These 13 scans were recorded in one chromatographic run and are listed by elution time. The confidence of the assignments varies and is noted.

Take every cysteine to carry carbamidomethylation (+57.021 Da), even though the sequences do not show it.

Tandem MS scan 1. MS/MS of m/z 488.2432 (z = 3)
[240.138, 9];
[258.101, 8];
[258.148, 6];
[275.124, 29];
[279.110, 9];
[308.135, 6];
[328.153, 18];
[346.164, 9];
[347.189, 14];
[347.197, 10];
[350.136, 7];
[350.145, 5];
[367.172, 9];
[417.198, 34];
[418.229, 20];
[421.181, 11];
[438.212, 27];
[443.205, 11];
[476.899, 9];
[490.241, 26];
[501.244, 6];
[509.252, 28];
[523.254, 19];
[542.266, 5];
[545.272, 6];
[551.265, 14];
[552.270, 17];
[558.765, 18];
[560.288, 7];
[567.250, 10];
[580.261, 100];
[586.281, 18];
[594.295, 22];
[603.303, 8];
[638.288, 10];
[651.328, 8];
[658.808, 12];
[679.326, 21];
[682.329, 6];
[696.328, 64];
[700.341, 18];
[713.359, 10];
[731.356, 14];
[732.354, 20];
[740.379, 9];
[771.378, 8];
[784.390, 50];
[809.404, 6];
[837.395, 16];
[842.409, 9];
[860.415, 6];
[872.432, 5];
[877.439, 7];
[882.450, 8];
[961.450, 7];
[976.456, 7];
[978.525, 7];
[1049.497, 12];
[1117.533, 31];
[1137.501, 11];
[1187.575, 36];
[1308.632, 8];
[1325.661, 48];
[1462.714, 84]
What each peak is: -
Match: no peptide assigned

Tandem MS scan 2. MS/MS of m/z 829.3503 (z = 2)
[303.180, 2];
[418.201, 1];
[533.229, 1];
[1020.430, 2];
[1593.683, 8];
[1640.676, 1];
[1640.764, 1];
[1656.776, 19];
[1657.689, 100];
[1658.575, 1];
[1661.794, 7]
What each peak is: y2 303.180 | y3 418.201 | y4 533.229 | precursor 1657.689
Match: GM(+15.99)MSTIHSYTN(+0.98)DQR [30%] or GMM(+15.99)STIHSYTN(+0.98)DQR [30%] or another sequence or form [40%]

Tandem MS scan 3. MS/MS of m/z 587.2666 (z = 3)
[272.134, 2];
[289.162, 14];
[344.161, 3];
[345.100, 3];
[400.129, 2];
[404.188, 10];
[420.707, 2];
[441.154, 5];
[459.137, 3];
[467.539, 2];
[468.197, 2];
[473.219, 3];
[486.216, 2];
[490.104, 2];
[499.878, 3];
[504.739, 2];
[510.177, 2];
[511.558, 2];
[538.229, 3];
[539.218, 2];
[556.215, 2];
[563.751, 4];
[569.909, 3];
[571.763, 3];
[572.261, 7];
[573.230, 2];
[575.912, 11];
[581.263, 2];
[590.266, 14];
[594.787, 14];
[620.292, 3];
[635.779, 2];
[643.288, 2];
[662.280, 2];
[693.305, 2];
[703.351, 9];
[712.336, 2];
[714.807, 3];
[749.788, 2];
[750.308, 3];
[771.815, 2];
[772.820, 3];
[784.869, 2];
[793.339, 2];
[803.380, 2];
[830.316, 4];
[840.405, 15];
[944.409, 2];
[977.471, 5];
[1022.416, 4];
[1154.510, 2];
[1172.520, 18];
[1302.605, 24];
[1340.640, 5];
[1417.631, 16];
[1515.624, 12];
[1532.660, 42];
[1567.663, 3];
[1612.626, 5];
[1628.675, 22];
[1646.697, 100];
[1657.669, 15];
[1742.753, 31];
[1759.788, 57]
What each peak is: y2 289.162 | y3 404.188 | y4 590.266 | y5 703.351 | y6 840.405 | y6++ 420.707 | y7 977.471 | y9++ 594.787 | y10 1302.605 | y11 1417.631 | y12 1532.660 | y12+++ 511.558 | y13 1646.697 | b13++ 793.339 | y2-NH3 272.134 | y10-NH3++ 643.288 | y12-NH3 1515.624 | y13-H2O 1628.675 | b13-H2O 1567.663 | precursor-H2O+++ 581.263 | precursor 1759.788 | internal PNHH 486.216
Match: INDDNPNHHLWN(+0.98)NR [98%]
Error: -2.4 ppm; Stretches of unproven order: P6-N7

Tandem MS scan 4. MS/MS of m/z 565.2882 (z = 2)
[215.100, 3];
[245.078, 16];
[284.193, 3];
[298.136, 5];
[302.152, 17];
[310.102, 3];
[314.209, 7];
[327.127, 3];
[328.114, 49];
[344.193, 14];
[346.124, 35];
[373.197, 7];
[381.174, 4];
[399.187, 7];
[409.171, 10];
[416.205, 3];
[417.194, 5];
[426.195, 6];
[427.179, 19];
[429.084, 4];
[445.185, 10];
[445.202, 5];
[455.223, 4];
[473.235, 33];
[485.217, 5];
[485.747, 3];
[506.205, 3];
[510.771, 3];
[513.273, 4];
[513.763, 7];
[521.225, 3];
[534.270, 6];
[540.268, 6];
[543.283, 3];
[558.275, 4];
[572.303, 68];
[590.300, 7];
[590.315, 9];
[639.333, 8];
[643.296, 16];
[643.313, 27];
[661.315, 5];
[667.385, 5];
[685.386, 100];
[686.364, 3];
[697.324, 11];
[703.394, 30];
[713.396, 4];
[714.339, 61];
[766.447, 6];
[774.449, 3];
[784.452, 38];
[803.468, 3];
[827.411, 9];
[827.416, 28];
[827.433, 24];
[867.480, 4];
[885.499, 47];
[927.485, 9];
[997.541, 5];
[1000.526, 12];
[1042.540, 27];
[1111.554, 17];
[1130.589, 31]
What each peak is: y4 344.193 | y5 473.235 | y6 572.303 | y7 685.386 | y8 784.452 | y9 885.499 | b2 245.078 | b3 346.124 | b5 558.275 | y5-H2O 455.223 | y8-H2O 766.447 | b3-H2O 328.114 | b4-H2O 427.179 | b5-H2O 540.268 | b6-H2O 639.333 | internal TVI 314.209 | internal EGS(-18.01)A 327.127
Match: DETVIVEGS(-18.01)AK [85%] or another sequence or form [15%]
Error: -3.9 ppm; Stretches of unproven order: D1-E2, G8-K11

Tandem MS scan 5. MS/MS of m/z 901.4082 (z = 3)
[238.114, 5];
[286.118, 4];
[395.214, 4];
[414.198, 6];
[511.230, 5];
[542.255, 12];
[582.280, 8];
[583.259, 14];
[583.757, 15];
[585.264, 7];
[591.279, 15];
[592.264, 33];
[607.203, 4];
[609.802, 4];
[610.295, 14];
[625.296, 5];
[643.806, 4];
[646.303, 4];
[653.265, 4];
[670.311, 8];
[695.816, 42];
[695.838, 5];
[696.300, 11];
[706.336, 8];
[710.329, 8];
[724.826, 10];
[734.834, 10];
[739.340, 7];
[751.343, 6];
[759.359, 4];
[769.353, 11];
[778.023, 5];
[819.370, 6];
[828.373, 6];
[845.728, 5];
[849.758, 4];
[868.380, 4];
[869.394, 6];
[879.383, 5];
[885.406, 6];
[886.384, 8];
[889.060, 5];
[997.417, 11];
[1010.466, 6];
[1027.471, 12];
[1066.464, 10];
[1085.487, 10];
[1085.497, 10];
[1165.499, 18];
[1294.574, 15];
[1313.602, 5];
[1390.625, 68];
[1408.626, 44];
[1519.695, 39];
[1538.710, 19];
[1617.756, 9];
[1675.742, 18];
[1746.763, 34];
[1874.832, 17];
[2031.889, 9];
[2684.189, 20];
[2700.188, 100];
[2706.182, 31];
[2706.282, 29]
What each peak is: -
Match: unidentified

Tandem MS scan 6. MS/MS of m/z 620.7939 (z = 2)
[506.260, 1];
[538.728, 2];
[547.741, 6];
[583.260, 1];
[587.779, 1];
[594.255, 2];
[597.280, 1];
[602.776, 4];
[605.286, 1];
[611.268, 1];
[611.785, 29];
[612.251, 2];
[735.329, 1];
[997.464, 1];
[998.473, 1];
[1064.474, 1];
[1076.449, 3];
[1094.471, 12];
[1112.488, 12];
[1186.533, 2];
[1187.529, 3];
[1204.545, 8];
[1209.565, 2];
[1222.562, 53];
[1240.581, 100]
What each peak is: -
Match: unassigned

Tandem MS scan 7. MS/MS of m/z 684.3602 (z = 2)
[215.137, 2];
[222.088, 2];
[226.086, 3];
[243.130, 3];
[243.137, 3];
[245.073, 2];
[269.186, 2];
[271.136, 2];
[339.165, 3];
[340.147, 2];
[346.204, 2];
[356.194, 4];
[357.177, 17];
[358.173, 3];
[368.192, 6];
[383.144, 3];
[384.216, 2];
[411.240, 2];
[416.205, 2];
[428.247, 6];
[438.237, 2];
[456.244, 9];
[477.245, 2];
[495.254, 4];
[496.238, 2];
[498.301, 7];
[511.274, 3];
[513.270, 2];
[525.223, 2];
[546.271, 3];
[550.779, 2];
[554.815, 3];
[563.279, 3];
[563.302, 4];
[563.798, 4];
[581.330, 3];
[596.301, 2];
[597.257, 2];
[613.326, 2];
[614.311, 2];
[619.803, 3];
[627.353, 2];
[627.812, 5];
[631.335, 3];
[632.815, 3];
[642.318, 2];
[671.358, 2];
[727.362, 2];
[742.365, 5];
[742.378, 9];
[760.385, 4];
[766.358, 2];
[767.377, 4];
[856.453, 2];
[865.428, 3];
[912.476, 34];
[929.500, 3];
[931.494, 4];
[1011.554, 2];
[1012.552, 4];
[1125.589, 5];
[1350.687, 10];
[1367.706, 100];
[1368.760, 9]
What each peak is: y3 346.204 | y6 631.335 | y7 742.378 | y9 912.476 | y10 1011.554 | y11 1125.589 | y11++ 563.302 | y12++ 627.812 | b2 243.137 | b3 357.177 | b4 456.244 | b5 513.270 | y6-H2O 613.326 | y6-NH3 614.311 | b3-H2O 339.165 | b3-NH3 340.147 | b4-H2O 438.237 | b5-H2O 495.254 | b5-NH3 496.238 | a2 215.137 | a4 428.247
Match: LENVGIE(-18.01)DLGQAK [20%] or LENVGIED(-18.01)LGQAK [20%] or another sequence or form [60%]

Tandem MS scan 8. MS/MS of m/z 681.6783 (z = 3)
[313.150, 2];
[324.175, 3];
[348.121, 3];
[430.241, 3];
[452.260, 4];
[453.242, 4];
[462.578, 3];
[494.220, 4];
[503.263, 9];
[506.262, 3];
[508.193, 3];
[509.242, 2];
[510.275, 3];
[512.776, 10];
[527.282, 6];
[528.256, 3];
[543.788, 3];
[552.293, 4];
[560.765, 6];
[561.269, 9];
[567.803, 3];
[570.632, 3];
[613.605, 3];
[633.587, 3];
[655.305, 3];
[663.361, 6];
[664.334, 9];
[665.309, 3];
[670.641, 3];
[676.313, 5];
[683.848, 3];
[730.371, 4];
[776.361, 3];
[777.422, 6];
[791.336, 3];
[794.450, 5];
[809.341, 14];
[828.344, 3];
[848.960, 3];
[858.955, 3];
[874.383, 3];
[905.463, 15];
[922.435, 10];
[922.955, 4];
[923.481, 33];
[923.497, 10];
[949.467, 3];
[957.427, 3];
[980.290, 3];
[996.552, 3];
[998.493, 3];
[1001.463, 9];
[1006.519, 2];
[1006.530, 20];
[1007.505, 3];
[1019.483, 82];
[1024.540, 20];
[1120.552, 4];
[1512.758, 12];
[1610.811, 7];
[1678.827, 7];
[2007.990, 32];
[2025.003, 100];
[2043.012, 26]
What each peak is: y3 494.220 | y5 809.341 | y6 922.435 | y7 1019.483 | y8 1120.552 | y8++ 560.765 | b7 794.450 | b8 923.497 | b9 1024.540 | b9++ 512.776 | b14 1678.827 | y5-H2O 791.336 | y7-H2O 1001.463 | y15-NH3++ 949.467 | b4-NH3 452.260 | b6-H2O 663.361 | b6-NH3 664.334 | b7-NH3 777.422 | b8-H2O++ 453.242 | b9-H2O 1006.530 | b9-NH3 1007.505 | b10-H2O++ 552.293 | a9 996.552 | precursor 2043.012 | internal EW(+31.99) 348.121 | internal PIEWE 655.305
Match: QALRPDLETPIEWEW(+31.99)K [35%] or another sequence or form [65%]

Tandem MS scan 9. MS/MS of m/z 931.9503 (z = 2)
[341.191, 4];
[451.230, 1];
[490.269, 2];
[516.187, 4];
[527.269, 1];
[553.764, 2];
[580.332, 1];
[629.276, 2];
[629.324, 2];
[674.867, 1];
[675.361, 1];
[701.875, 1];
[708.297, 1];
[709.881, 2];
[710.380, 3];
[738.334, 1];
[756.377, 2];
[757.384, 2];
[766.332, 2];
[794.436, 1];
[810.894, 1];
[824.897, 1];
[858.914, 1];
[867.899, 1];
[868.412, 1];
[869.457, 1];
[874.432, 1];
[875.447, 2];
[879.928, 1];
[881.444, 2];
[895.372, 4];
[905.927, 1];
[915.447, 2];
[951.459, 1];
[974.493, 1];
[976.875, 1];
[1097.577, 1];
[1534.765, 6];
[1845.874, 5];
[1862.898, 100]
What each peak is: y3 341.191 | y4 527.269 | y6 756.377 | y7 869.457 | y9 1097.577 | y12++ 709.881 | y14++ 824.897 | y15++ 874.432 | b5 516.187 | b6 629.276 | b7 766.332 | b8 895.372 | b15++ 858.914 | a7 738.334 | precursor 1862.898 | y12++ isotope 710.380
Match: DVDN(+0.98)ALHEVIQTWGHK [95%]
Error: -5.3 ppm; Stretches of unproven order: D3-N4, Q11-T12, G14-H15

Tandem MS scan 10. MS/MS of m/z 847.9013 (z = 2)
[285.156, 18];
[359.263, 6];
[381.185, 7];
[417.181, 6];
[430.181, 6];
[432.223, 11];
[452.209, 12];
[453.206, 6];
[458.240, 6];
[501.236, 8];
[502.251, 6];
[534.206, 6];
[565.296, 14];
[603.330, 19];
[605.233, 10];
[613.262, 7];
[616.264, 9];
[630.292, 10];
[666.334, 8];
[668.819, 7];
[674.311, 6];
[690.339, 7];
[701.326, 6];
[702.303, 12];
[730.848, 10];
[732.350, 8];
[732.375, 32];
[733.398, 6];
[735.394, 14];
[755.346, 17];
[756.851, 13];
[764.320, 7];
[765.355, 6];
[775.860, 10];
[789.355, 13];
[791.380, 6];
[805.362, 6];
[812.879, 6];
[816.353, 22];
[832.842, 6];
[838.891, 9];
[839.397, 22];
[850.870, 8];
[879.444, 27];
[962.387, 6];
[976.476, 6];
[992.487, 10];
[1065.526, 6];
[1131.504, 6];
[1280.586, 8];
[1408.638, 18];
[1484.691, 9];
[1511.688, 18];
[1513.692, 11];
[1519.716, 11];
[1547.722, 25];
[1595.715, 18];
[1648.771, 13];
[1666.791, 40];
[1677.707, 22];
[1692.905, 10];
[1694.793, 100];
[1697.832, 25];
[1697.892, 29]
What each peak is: y3 359.263 | y5 603.330 | y6 732.375 | y7 879.444 | y13++ 755.346 | b3 285.156 | b4 432.223 | b8 816.353 | b5-H2O 501.236 | b6-H2O 630.292 | b7-H2O 701.326 | b7-NH3 702.303 | precursor-H2O++ 838.891 | precursor-NH3++ 839.397 | precursor 1694.793
Match: ANVFSEAN(-17.03)FEDEVLK [70%] or another sequence or form [30%]

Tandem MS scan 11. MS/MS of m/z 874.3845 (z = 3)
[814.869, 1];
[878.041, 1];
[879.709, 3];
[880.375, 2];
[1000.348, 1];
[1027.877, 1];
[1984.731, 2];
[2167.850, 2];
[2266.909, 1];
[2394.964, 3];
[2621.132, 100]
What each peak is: y18++ 1027.877 | y19 2167.850 | y20 2266.909 | y21 2394.964 | precursor 2621.132
Match: LLQVLAPDEQGFYDEGMGETNEK with a potassium ion in place of a proton (+37.956 Da); the site is not settled [40%] or another sequence or form [60%]

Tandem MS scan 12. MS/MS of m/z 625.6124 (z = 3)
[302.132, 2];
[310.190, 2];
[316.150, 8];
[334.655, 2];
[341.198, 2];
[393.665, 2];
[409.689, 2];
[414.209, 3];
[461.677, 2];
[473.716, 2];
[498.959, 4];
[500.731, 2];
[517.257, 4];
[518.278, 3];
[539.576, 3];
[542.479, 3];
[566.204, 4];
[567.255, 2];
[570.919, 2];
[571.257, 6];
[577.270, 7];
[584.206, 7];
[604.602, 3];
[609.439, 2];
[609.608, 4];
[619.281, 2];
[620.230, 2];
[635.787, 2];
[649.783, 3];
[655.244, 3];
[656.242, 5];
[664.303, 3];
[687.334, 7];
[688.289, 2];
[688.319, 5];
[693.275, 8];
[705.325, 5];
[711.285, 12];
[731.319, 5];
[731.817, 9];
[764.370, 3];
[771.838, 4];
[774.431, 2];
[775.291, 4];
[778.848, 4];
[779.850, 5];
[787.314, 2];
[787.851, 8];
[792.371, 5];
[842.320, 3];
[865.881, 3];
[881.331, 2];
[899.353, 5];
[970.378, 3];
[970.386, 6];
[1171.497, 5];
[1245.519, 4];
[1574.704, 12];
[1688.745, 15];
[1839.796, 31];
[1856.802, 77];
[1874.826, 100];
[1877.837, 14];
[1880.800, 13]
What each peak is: y3 316.150 | y7 711.285 | y8 842.320 | y9 899.353 | y10 970.386 | y13++ 649.783 | y14++ 731.319 | y15 1574.704 | y15++ 787.851 | y16 1688.745 | b3 414.209 | b4 577.270 | b5 705.325 | b6 792.371 | y5-NH3 566.204 | y7-H2O 693.275 | y9-H2O 881.331 | y15-H2O++ 778.848 | b5-H2O 687.334 | b5-NH3 688.319 | b14-NH3++ 771.838 | a6 764.370 | precursor 1874.826
Match: WNLYQSIAGMGADKPAE + an aluminium ion in place of three protons (+23.958 Da) (site open) [90%]

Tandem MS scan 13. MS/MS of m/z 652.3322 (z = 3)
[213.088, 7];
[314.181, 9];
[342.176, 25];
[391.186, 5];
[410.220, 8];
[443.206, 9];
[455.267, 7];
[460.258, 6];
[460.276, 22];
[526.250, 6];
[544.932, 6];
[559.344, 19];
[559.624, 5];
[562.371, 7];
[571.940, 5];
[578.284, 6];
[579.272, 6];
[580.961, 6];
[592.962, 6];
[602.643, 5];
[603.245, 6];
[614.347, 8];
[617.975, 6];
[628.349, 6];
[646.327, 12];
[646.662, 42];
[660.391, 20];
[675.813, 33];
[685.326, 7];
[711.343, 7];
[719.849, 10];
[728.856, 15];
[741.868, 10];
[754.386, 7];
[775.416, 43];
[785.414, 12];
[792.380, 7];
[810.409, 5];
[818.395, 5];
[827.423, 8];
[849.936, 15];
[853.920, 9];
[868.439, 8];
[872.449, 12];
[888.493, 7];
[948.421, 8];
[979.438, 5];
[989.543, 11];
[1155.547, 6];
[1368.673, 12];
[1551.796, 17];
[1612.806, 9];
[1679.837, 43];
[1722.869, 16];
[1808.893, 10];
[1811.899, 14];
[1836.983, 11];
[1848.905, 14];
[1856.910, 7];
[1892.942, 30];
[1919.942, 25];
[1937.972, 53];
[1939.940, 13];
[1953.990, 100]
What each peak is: y4 460.276 | y5 559.344 | y6 660.391 | y7 775.416 | y8 888.493 | y9 989.543 | b3 342.176 | b4 455.267 | b17 1808.893 | y14-H2O++ 741.868 | b9-H2O 948.421 | a3 314.181 | precursor-H2O+++ 646.327 | precursor-NH3+++ 646.662
Match: VNQIGSLTETLDTVELAK with an aluminium ion in place of three protons (+23.958 Da); the site is not settled [90%]

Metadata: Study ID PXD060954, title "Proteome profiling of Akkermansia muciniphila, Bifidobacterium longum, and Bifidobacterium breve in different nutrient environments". The sample analysed here came from Akkermansia muciniphila ATCC BAA-835. The sample: strain: ATCC BAA-835; treatment: monoculture; medium: BHI base medium; material: cell pellet; time: 24 h. The proteins had been digested by trypsin. Analysis was carried out on timsTOF Pro.